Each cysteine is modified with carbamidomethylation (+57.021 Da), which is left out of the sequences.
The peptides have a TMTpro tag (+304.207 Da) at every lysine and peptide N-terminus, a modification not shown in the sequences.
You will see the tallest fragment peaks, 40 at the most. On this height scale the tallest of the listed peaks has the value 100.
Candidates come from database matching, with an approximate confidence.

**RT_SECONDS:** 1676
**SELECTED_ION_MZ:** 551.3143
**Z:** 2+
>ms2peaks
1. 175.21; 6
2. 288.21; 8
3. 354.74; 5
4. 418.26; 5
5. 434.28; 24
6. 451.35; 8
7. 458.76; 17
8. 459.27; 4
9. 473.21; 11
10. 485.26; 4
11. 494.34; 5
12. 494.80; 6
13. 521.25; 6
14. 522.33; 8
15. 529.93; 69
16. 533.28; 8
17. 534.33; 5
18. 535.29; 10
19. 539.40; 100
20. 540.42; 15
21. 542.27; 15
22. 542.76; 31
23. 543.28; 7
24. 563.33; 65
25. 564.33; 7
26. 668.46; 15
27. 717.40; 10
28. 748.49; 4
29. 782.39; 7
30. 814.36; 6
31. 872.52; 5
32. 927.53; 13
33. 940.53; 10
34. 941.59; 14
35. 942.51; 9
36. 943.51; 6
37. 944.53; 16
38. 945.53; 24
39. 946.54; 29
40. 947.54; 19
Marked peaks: 175.21 = y1+ +R | 288.21 = y2+ +L | 539.40 = y5+ +PGP | 668.46 = y6+ +E | 434.28 = b1+ +E | 563.33 = b2+ +E | 717.40 = b4+ +PG | 814.36 = b5+ +P | 927.53 = b6+ +L | 521.25 = y5-H2O+ | 522.33 = y5-NH3+ | 535.29 = a2+ | 542.76 = parent-H2O++ | 540.42 = y5+ iso1 | 564.33 = b2+ iso1
Proposed peptide: EEPGPLR
Confidence: 0.99
Also possible: n/a
PTMs: only the fixed ones | Calculated mass: 1100.6151 Da | Precursor mass error: -0.9 ppm | Cleavages seen: 5 of 6 | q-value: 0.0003 | Precursor neutral mass: 1100.614 Da | Stretches of unproven order: P3-G4

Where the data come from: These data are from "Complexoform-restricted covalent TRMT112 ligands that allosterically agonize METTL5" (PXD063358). Sample: Homo sapiens. Sample conditions: strain: Ramos; material: cells; extract: streptavidin enrichment of probe-labelled proteins (protein-directed ABPP); method: TMT multiplex, MS3, Orbitrap; multiplexed conditions: DMSO or competitors FWG-1A, FWG-1B, FWG-2A, FWG-2B (50 µM, 3 h) followed by alkyne probes FWG-3A, FWG-3B, FWG-4A, FWG-4B (10 µM, 1 h); fraction: 03. Digestion of the proteins employed trypsin. Acquired with CID fragmentation. Low-resolution MS/MS; allow 0.5 m/z on fragment masses.